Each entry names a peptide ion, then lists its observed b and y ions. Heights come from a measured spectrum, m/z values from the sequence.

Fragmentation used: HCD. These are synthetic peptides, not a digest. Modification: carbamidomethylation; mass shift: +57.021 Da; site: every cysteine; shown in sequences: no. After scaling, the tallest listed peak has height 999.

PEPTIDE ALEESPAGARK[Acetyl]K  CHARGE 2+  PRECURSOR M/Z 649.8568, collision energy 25
147.113	50	y1
185.128	280	b2
314.171	160	b3
317.218	30	y2
385.238	90	y7++
428.754	260	y8++
443.214	140	b4
473.319	50	y3
493.275	300	y9++
530.246	240	b5
544.357	20	y4
557.796	669	y10++
576.804	20	b11++
601.378	130	y5
614.338	130	y11++
672.415	60	y6
698.336	20	b7
769.468	999	y7
826.394	10	b9
856.500	420	y8
982.495	20	b10
985.543	210	y9
1114.585	180	y10
1152.601	50	b11

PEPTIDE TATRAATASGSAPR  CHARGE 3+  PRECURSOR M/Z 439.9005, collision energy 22
173.092	270	b2
272.172	200	y2
286.661	120	b6++
287.651	260	y6++
337.185	100	b7++
343.209	150	y3
372.704	270	b8++
416.220	90	b9++
430.241	450	y4
487.262	999	y5
572.315	260	b6
573.305	699	y12++
574.294	889	y6
608.823	200	y13++
645.331	230	y7
673.363	330	b7
744.400	609	b8

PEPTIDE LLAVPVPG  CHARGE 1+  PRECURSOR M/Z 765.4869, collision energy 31
173.092	999	y2
227.175	290	b2
272.160	80	y3
298.213	699	b3
369.213	500	y4
397.281	120	b4
468.282	30	y5
494.334	190	b5
593.402	50	b6

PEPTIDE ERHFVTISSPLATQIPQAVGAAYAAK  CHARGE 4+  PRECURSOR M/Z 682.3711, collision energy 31
147.113	30	y1
218.150	30	y2
285.643	30	b4++
289.187	40	y3
335.177	50	b5++
385.701	50	b6++
446.910	30	b12+++
452.250	100	y4
485.759	40	b8++
523.287	40	y5
523.785	649	y11++
529.275	120	b9++
577.801	100	b10++
580.327	30	y12++
634.343	450	b11++
651.346	360	y7
669.347	140	b5
669.862	440	b12++
720.386	210	b13++
750.414	220	y8
770.394	130	b6
784.415	310	b14++
821.452	340	y9
840.957	150	b15++
883.478	160	b7
949.510	120	y10
953.513	30	b17++
970.510	90	b8
1046.563	999	y11
1057.542	160	b9
1159.647	40	y12
1567.823	30	b14

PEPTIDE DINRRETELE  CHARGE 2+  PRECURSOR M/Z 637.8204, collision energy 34
148.060	170	y1
229.118	100	b2
261.145	130	y2
443.230	40	b7++
491.235	10	y4
507.752	330	b8++
523.765	40	y8++
564.294	120	b9++
580.307	999	y9++

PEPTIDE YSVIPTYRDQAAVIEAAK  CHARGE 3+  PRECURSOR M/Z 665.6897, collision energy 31
147.113	60	y1
218.150	60	y2
251.103	120	b2
289.187	70	y3
350.171	100	b3
418.230	50	y4
463.255	20	b4
531.314	30	y5
630.382	10	y6
667.857	20	y12++
718.381	40	y13++
766.907	999	y14++
823.449	170	y15++
872.983	110	y16++
916.499	90	y17++

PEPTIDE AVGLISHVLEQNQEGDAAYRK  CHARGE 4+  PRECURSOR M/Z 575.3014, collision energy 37
147.113	70	y1
171.113	879	b2
228.134	210	b3
269.161	20	y4++
303.214	80	y2
304.679	130	y5++
341.218	40	b4
362.193	30	y6++
390.704	100	y7++
455.225	40	y8++
466.277	210	y3
519.254	20	y9++
537.314	290	y4
576.276	70	y10++
586.624	20	y15+++
608.352	869	y5
615.634	20	y16+++
640.305	40	y11++
678.393	20	b7
704.826	30	y12++
710.031	20	y19+++
723.378	190	y6
761.368	60	y13++
777.462	30	b8
780.400	999	y7
810.902	50	y14++
879.432	50	y15++
890.546	10	b9
909.442	569	y8
922.948	50	y16++
1037.501	130	y9
1151.544	80	y10
1279.603	30	y11
1408.645	20	y12
1521.729	30	y13
1620.798	10	y14

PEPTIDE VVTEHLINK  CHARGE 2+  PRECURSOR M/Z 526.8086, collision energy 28
147.113	80	y1
199.144	310	b2
261.156	130	y2
300.192	50	b3
312.695	50	y5++
374.240	60	y3
377.216	10	y6++
427.740	390	y7++
429.234	10	b4
477.274	250	y8++
487.324	80	y4
566.293	50	b5
624.383	170	y5
679.377	100	b6
753.425	130	y6
792.461	90	b7
854.473	999	y7
906.504	50	b8
953.541	90	y8

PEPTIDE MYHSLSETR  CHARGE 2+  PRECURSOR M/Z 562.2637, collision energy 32
175.119	60	y1
276.167	310	y2
295.111	20	b2
405.209	20	y3
415.212	979	y7++
432.170	270	b3
475.208	10	b8++
492.241	170	y4
496.743	140	y8++
519.202	50	b4
605.325	260	y5
632.286	10	b5
692.357	999	y6
719.318	10	b6
829.416	380	y7
992.480	70	y8

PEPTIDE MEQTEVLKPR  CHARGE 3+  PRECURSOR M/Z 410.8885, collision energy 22
257.179	10	y4++
261.090	180	b2
272.172	80	y2
306.713	40	y5++
371.235	20	y6++
389.149	10	b3
400.267	70	y3
421.758	150	y7++
485.788	669	y8++
513.351	90	y4
550.309	999	y9++
612.419	40	y5
741.462	40	y6
842.509	40	y7

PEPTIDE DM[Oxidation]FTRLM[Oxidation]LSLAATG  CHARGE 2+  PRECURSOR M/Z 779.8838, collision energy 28
177.087	337	y2
248.124	116	y3
464.207	139	b7++
519.277	105	y6
520.749	221	b8++
564.265	999	b9++
620.807	337	b10++
656.325	848	b11++
691.844	209	b12++
742.368	314	b13++
927.406	151	b7
1040.490	279	b8
1127.522	418	b9
1240.606	314	b10
1311.644	372	b11
1382.681	290	b12